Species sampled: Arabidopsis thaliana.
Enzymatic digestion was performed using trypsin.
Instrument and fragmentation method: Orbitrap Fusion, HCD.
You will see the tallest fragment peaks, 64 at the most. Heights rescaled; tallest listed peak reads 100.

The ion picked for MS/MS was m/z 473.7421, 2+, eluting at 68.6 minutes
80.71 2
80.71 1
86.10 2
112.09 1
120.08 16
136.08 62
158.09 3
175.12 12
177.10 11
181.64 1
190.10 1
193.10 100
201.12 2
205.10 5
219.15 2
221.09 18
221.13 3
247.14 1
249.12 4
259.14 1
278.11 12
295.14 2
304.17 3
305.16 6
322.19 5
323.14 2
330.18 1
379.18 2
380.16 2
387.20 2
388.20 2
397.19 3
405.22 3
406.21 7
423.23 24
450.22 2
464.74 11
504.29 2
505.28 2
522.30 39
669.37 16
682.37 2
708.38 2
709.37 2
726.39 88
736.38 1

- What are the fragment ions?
  y1 (175.12), y2 (322.19), y3 (423.23), y4 (522.30), y5 (669.37), y6 (726.39), b2 (221.09), b3 (278.11), y1-NH3 (158.09), y2-NH3 (305.16), y3-NH3 (406.21), y4-H2O (504.29), y4-NH3 (505.28), y6-H2O (708.38), y6-NH3 (709.37), a2 (193.10), p-H2O(2+) (464.74), GF-CO internal (177.10), VT internal (201.12), GF internal (205.10), FV-CO internal (219.15), TF-CO internal (221.13), FV internal (247.14), TF internal (249.12), GFV internal (304.17), immonium R-NH3 (112.09), immonium F (120.08), immonium Y (136.08)

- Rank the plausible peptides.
  * GYGFVTFR (99%)